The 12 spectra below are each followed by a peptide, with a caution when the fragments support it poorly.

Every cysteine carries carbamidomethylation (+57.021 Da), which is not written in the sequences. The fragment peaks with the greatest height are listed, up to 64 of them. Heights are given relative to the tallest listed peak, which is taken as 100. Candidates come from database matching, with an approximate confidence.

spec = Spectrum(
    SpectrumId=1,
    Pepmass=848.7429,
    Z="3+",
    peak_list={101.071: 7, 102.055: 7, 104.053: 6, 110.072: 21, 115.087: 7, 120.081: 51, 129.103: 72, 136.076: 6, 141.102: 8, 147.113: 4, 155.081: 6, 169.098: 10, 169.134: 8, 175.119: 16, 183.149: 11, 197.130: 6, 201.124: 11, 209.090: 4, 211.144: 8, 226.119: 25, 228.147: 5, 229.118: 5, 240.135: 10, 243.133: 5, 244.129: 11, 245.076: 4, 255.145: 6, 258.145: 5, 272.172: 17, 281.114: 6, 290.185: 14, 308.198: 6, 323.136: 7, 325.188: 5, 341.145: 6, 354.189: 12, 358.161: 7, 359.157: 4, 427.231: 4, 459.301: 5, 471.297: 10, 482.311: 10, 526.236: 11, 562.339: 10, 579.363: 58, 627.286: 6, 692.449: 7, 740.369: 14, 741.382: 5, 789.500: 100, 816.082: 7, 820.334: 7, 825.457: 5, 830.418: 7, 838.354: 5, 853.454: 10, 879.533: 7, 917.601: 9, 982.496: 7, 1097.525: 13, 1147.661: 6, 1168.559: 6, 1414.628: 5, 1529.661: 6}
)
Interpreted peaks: 789.500 [y7] | 579.363 [y5] | 272.172 [y2] | 175.119 [y1] | 290.185 [y5^2+] | 740.369 [b8-H3PO4] | 1097.525 [b11-H3PO4] | 354.189 [b4-H3PO4] | 183.149 [internal-PL-CO] | 526.236 [b6-H3PO4] | 244.129 [internal-DK] | 482.311 [y4] | 562.339 [y5-NH3] | 853.454 [b9-H3PO4] | 917.601 [y8] | 211.144 [internal-PL] | 692.449 [y6] | 358.161 [internal-LED] | 820.334 [b8-H2O] | 102.055 [imm. E] | 982.496 [b10-H3PO4] | 816.082 [precursor-H3PO4^3+] | 627.286 [b7-H3PO4] | 255.145 [y2-NH3] | 308.198 [internal-PLP] | 1147.661 [y10] | 104.053 [imm. M] | 1168.559 [b12-H3PO4] | 1529.661 [b15-H3PO4] | 228.147 [b2] | 459.301 [y8^2+] | 243.133 [internal-LE] | 1414.628 [b14-H3PO4] | 838.354 [b8] | 359.157 [internal-DDK] | 245.076 [internal-ED] | 427.231 [b9-H3PO4^2+]
ID: RAGS(+79.97)GDTLLEDAMDDKPLPPIPR
How sure: high
Chemical formula: C105H175N30O39PS; Cleavages seen: 10 of 22; Species: Neurospora crassa; Order taken from the database: R1-A2, G3-L8, L9-M13, P20-I21

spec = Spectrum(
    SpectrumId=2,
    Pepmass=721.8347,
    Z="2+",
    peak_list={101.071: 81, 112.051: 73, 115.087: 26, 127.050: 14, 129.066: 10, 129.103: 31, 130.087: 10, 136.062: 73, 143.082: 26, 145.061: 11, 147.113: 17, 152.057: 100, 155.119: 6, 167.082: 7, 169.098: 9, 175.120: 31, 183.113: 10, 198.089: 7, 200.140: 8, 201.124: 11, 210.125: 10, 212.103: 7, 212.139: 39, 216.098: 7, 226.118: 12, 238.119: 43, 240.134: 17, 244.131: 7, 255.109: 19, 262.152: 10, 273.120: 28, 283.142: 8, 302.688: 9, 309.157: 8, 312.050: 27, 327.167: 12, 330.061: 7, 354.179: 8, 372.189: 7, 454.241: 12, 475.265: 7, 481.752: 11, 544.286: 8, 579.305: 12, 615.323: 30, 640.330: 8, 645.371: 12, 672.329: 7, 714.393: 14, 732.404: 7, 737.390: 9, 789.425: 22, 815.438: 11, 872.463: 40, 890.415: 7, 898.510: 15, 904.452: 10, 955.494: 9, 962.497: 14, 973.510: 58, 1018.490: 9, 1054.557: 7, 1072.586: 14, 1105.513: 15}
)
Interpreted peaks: 101.071 [imm. Q] | 973.510 [y10-H3PO4] | 872.463 [y9-H3PO4] | 175.120 [y1] | 615.323 [y6-H3PO4] | 273.120 [b3] | 255.109 [b3-H2O] | 1072.586 [y11-H3PO4] | 714.393 [y7-H3PO4] | 127.050 [b2-H2O] | 145.061 [b2] | 815.438 [y8-H3PO4] | 262.152 [y2] | 354.179 [b4-H2O] | 544.286 [y5-H3PO4] | 372.189 [b4] | 475.265 [y4]
ID: GSQVTGTVAS(+79.97)NVSR
How sure: very high
Chemical formula: C54H96N19O25P; Cleavages seen: 6 of 13; Species: Neurospora crassa; Order taken from the database: G1-S2, T5-S10, N11-V12

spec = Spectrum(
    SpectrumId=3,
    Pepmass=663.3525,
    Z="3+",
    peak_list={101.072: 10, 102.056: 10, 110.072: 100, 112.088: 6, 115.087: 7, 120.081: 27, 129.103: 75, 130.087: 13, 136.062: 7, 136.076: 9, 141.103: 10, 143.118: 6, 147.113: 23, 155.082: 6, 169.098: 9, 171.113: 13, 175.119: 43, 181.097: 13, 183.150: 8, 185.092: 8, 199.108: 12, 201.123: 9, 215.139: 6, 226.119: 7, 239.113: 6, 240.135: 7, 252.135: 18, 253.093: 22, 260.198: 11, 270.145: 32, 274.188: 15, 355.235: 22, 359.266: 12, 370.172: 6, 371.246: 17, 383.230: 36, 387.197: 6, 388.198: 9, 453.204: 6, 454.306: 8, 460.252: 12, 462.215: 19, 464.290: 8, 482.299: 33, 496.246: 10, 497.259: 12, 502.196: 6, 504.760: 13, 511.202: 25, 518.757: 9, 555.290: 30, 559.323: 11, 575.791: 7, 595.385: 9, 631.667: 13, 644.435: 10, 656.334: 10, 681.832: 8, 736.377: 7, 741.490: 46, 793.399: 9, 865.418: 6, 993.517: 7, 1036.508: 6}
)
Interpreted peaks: 110.072 [imm. H] | 129.103 [y1-H2O] | 741.490 [y7] | 383.230 [internal-IPTA] | 482.299 [internal-PTAIV] | 270.145 [internal-PTA] | 511.202 [b9^2+] | 147.113 [y1] | 253.093 [b2] | 462.215 [b9-H3PO4^2+] | 252.135 [internal-PTA-H2O] | 371.246 [y7^2+] | 130.087 [y1-NH3] | 359.266 [y3] | 260.198 [y2] | 644.435 [y6] | 518.757 [b10-H3PO4^2+] | 595.385 [internal-PTAIVI] | 502.196 [b9-H2O^2+] | 1036.508 [b10-H3PO4]
ID: HDS(+79.97)KTLGSDLIPTAIVIK
How sure: low
Next best: HDSKT(+79.97)LGSDLIPTAIVIK (very low); HDSKTLGS(+79.97)DLIPTAIVIK (very low)
Localization is not certain.
Species: Neurospora crassa

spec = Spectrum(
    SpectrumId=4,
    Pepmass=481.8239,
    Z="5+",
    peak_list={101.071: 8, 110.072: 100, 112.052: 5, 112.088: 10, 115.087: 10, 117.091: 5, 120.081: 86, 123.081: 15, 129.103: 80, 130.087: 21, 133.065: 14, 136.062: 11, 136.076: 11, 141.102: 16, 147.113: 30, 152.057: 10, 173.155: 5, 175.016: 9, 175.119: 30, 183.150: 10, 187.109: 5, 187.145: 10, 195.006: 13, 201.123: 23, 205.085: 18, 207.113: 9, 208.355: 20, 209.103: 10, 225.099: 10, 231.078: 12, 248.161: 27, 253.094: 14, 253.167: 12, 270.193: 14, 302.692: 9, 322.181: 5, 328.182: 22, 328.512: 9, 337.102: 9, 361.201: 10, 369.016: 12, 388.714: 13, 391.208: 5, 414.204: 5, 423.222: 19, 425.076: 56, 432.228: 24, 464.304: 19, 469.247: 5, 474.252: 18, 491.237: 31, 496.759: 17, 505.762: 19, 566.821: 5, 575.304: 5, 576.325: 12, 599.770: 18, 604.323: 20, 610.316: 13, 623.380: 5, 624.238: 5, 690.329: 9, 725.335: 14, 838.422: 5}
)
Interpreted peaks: 110.072 [imm. H] | 120.081 [imm. F] | 129.103 [y1-H2O] | 147.113 [y1] | 248.161 [y2] | 432.228 [b8-H3PO4^2+] | 130.087 [y1-NH3] | 505.762 [b9-H3PO4^2+] | 599.770 [y12^2+] | 474.252 [y4] | 270.193 [b2] | 388.714 [b7-H3PO4^2+] | 253.167 [b2-NH3] | 112.088 [imm. R-NH3] | 690.329 [y6] | 575.304 [y5]
ID: RLS(+79.97)GKDHSFVGGDAAHDTPETK
How sure: moderate
Next best: RLSGKDHS(+79.97)FVGGDAAHDTPETK (very low)
Localization is not certain.
Species: Neurospora crassa

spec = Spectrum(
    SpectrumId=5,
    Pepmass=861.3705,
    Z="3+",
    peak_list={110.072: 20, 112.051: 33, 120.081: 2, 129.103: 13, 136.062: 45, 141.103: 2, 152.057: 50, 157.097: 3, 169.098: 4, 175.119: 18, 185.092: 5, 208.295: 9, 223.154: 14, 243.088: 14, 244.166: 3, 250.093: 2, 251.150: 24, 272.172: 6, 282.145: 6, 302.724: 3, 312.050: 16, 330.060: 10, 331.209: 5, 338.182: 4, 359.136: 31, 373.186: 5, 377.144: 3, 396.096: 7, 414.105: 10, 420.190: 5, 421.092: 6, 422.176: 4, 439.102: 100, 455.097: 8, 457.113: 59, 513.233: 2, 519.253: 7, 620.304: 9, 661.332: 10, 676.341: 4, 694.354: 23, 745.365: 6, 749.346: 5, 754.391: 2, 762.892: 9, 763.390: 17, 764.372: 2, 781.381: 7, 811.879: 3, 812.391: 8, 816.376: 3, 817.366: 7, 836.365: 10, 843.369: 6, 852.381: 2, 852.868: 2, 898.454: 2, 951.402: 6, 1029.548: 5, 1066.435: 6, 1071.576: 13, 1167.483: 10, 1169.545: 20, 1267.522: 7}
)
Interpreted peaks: 251.150 [b2] | 694.354 [b7] | 110.072 [imm. H] | 175.119 [y1] | 223.154 [a2] | 836.365 [y8] | 1167.483 [y11] | 620.304 [y6] | 519.253 [y5] | 781.381 [b8] | 1066.435 [y10] | 951.402 [y9] | 282.145 [internal-SPP] | 749.346 [y7] | 676.341 [b7-H2O] | 852.381 [y17-H3PO4^2+]
ID: HLPATSSSPPSSS(+79.97)VTDDSETSGAER
How sure: low
Next best: HLPATSSSPPSS(+79.97)SVTDDSETSGAER (very low); HLPATSSSPPS(+79.97)SSVTDDSETSGAER (very low)
Localization is not certain.
Species: Neurospora crassa

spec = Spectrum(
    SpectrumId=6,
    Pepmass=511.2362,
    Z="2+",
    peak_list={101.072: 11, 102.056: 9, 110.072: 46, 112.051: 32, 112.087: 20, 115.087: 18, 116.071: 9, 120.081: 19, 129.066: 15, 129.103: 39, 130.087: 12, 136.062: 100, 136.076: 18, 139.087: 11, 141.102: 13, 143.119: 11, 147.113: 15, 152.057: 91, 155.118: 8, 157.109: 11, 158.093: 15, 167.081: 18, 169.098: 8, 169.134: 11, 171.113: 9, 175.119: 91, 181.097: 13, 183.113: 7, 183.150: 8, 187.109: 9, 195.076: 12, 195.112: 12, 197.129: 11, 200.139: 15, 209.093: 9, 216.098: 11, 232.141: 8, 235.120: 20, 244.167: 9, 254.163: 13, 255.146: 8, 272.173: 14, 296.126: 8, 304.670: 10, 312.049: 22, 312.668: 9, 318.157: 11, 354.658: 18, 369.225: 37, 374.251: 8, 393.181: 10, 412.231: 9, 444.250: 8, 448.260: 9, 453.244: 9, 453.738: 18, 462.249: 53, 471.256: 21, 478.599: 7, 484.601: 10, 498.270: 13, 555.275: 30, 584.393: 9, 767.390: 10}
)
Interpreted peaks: 175.119 [y1] | 462.249 [precursor-H3PO4^2+] | 369.225 [y3] | 555.275 [b5-H3PO4] | 112.087 [imm. R-NH3] | 158.093 [y1-NH3] | 272.173 [y2] | 254.163 [b2] | 157.109 [y1-H2O] | 767.390 [y7-H3PO4] | 255.146 [y2-NH3]
ID: RPSMT(+79.97)PPR
How sure: moderate
Next best: RPS(+79.97)MTPPR (very low)
Localization is not certain.
Species: Neurospora crassa

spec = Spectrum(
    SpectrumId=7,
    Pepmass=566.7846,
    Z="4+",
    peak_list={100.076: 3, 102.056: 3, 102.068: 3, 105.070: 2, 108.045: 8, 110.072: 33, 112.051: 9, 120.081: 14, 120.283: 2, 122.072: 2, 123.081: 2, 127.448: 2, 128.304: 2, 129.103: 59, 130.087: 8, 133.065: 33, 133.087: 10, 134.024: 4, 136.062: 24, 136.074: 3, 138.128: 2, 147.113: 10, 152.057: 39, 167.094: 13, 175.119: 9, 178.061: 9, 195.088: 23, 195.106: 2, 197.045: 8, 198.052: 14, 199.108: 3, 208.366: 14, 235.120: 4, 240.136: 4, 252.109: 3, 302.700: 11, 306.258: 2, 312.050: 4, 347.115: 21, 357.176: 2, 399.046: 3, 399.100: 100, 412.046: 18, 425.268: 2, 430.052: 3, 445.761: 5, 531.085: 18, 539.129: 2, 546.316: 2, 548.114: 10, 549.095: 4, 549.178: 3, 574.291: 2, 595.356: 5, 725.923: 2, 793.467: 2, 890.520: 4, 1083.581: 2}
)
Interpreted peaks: 129.103 [y1-H2O] | 110.072 [imm. H] | 195.088 [b2] | 167.094 [a2] | 147.113 [y1] | 130.087 [y1-NH3] | 595.356 [y5] | 445.761 [y8^2+] | 890.520 [y8] | 102.056 [imm. E] | 252.109 [b3] | 793.467 [y7]
ID: GHGTGLRS(+79.97)PESSKPPTPHLTK
How sure: low
Next best: GHGTGLRSPESS(+79.97)KPPTPHLTK (very low); GHGTGLRSPES(+79.97)SKPPTPHLTK (very low); GHGT(+79.97)GLRSPESSKPPTPHLTK (very low)
Localization is not certain.
Species: Neurospora crassa

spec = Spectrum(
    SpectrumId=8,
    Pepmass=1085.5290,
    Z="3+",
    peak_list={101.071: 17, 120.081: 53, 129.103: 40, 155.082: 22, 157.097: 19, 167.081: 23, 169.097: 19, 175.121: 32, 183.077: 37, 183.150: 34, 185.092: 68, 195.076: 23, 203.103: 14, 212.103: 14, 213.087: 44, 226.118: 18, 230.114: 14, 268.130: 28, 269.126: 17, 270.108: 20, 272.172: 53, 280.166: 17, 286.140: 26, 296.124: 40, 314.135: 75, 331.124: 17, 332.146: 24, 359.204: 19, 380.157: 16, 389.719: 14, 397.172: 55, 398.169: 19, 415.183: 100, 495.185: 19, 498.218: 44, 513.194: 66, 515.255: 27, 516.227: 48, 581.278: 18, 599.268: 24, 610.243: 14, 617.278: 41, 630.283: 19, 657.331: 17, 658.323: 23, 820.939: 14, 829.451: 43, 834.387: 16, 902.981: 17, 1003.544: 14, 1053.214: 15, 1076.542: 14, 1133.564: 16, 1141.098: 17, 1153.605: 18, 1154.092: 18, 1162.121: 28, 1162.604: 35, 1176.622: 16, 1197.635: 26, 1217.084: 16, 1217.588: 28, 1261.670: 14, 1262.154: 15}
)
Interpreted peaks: 415.183 [b4-H2O] | 314.135 [b3-H2O] | 120.081 [imm. F] | 516.227 [b5-H2O] | 213.087 [b2-H2O] | 829.451 [y15-H3PO4^2+] | 617.278 [b6-H2O] | 175.121 [y1] | 1162.121 [y22-H3PO4^2+] | 1197.635 [y23-H3PO4^2+] | 332.146 [b3] | 359.204 [y3] | 1154.092 [y20^2+] | 902.981 [y16-H3PO4^2+] | 101.071 [imm. Q] | 834.387 [b8] | 1261.670 [y24-H3PO4^2+] | 389.719 [y7-H3PO4^2+] | 203.103 [a2]
ID: (+42.01)-STTTTTQAGGGFSLFPNTNVTPRPPS(+79.97)RPSR
How sure: low
Next best: (+42.01)-STTTTTQAGGGFSLFPNTNVT(+79.97)PRPPSRPSR (very low); (+42.01)-STTTTTQAGGGFSLFPNT(+79.97)NVTPRPPSRPSR (very low)
Localization is not certain.
Species: Neurospora crassa

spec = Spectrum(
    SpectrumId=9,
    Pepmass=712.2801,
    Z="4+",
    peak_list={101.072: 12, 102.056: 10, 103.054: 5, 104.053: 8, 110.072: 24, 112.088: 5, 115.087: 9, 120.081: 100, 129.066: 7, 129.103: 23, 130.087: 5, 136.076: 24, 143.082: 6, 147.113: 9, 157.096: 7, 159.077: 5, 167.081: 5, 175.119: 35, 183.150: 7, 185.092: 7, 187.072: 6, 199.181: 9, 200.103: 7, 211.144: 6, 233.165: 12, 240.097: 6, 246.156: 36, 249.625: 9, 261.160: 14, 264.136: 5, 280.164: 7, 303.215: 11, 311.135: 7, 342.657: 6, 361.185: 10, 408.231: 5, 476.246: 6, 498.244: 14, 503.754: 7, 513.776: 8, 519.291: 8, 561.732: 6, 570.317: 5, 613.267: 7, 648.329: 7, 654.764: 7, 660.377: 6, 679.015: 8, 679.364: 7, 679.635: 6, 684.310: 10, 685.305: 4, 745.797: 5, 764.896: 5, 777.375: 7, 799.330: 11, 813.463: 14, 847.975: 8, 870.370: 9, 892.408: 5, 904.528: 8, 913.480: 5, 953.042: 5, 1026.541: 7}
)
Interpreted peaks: 120.081 [imm. F] | 246.156 [y2] | 175.119 [y1] | 110.072 [imm. H] | 498.244 [y4] | 799.330 [y7] | 684.310 [y6] | 361.185 [y3] | 870.370 [y8] | 249.625 [y4^2+] | 115.087 [internal-AA-CO] | 104.053 [imm. M] | 185.092 [internal-PS] | 157.096 [internal-PS-CO] | 613.267 [y5] | 143.082 [internal-AA] | 187.072 [internal-AD] | 342.657 [y6^2+] | 112.088 [imm. R-NH3] | 167.081 [internal-PS-H2O] | 159.077 [internal-SA]
ID: S(+79.97)SSFHRPRS(+79.97)PSMDDSAAADADHDAR
How sure: very low
Next best: SSSFHRPRS(+79.97)PS(+79.97)MDDSAAADADHDAR (very low); SSSFHRPRS(+79.97)PSMDDS(+79.97)AAADADHDAR (very low); SSS(+79.97)FHRPRS(+79.97)PSMDDSAAADADHDAR (very low)
Localization is not certain.

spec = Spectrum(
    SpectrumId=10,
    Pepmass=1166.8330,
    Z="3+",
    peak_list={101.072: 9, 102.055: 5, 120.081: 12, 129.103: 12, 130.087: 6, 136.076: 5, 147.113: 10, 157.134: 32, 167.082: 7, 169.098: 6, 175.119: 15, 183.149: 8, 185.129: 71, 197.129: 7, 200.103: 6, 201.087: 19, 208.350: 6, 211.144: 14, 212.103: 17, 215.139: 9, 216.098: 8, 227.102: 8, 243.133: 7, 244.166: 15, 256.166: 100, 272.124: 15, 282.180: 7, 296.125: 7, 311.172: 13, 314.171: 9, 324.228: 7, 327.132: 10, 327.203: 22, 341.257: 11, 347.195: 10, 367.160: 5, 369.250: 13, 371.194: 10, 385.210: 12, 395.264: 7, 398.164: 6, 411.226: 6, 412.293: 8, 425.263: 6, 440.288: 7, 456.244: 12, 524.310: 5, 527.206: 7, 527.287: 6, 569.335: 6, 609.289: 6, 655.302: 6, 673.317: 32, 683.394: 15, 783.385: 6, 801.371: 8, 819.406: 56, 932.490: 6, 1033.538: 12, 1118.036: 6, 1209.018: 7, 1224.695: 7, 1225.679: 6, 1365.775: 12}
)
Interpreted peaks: 256.166 [b3] | 185.129 [b2] | 673.317 [y6] | 157.134 [a2] | 272.124 [internal-AEA] | 369.250 [b4] | 385.210 [internal-ALAE] | 129.103 [y1-H2O] | 341.257 [a4] | 347.195 [y3] | 147.113 [y1] | 327.132 [internal-PND] | 101.072 [imm. Q] | 314.171 [internal-LAE] | 412.293 [a5] | 801.371 [y8] | 1209.018 [y23-H3PO4^2+] | 440.288 [b5] | 569.335 [b6] | 655.302 [y6-H2O] | 130.087 [y1-NH3] | 102.055 [imm. E]
ID: ALALAEAESQPVTESEAAHDEHEDS(+79.97)GAPNDAEK
How sure: low
Next best: ALALAEAESQPVTES(+79.97)EAAHDEHEDSGAPNDAEK (very low); ALALAEAESQPVT(+79.97)ESEAAHDEHEDSGAPNDAEK (very low)
Localization is not certain.
Species: Neurospora crassa

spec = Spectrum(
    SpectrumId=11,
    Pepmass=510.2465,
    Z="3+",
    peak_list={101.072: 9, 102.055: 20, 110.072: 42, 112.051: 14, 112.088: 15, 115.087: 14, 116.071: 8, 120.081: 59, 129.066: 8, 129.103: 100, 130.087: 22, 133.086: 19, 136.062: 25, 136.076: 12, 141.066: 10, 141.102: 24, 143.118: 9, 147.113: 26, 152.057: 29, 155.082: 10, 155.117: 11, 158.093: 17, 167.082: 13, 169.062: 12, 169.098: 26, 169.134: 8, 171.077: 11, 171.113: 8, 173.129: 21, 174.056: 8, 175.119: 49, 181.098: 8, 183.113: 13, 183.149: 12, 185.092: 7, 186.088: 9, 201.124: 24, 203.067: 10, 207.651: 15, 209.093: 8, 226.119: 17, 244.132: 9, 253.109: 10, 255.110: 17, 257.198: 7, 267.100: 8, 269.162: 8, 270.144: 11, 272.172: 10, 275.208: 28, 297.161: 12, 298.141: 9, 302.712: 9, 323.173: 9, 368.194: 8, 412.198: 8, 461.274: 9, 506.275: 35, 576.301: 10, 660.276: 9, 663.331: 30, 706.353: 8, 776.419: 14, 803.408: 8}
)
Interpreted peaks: 129.103 [y1-H2O] | 663.331 [y6] | 275.208 [y2] | 147.113 [y1] | 130.087 [y1-NH3] | 255.110 [b3-H3PO4] | 158.093 [a2] | 776.419 [y7] | 169.062 [b2-NH3] | 576.301 [y5] | 461.274 [y4] | 186.088 [b2] | 368.194 [b4-H3PO4] | 257.198 [y2-H2O]
ID: ANS(+79.97)LSSILSDADKK
How sure: moderate
Next best: ANSLS(+79.97)SILSDADKK (very low); ANSLSS(+79.97)ILSDADKK (very low)
Localization is not certain.
Species: Neurospora crassa

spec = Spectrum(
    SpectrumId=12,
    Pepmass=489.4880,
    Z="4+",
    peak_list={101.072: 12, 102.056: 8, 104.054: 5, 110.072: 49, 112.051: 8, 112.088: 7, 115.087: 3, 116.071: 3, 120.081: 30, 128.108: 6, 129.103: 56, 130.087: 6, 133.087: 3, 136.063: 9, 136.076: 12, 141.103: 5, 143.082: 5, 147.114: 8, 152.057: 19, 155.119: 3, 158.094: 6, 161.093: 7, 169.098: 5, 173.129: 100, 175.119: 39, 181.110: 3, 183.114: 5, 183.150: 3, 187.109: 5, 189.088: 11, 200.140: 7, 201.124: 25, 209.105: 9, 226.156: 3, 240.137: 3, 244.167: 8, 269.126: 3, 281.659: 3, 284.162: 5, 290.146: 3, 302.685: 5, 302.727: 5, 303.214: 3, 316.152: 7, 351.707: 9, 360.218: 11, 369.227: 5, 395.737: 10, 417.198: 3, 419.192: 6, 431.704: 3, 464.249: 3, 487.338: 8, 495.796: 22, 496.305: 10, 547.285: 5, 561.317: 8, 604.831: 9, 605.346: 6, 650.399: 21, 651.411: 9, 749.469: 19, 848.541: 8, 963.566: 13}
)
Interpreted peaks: 110.072 [imm. H] | 175.119 [y1] | 495.796 [y9^2+] | 101.072 [imm. Q] | 360.218 [y6^2+] | 395.737 [y7^2+] | 209.105 [b2] | 604.831 [y11^2+] | 351.707 [y6-NH3^2+] | 561.317 [y10^2+] | 112.088 [imm. R-NH3] | 605.346 [y5-NH3] | 158.094 [y1-NH3] | 369.227 [y3] | 104.054 [imm. M] | 181.110 [a2]
ID: HAKS(+79.97)QDSMSIAPPRPPR
How sure: high
Chemical formula: C79H132N27O27PS; Cleavages seen: 8 of 16; Species: Neurospora crassa; Order taken from the database: H1-A2, K3-D6, S9-I10, P12-R14

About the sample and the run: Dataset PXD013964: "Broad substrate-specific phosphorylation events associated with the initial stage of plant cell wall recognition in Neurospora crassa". The origin of the sample is Neurospora crassa. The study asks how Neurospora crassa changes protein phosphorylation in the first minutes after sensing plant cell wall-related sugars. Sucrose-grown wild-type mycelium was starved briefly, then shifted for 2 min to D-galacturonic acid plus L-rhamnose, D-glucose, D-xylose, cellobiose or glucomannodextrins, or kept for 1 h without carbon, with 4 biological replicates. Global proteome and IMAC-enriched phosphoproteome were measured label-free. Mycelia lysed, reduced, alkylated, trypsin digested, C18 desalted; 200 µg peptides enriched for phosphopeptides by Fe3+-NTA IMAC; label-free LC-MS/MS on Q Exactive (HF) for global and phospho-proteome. The digest was prepared with trypsin.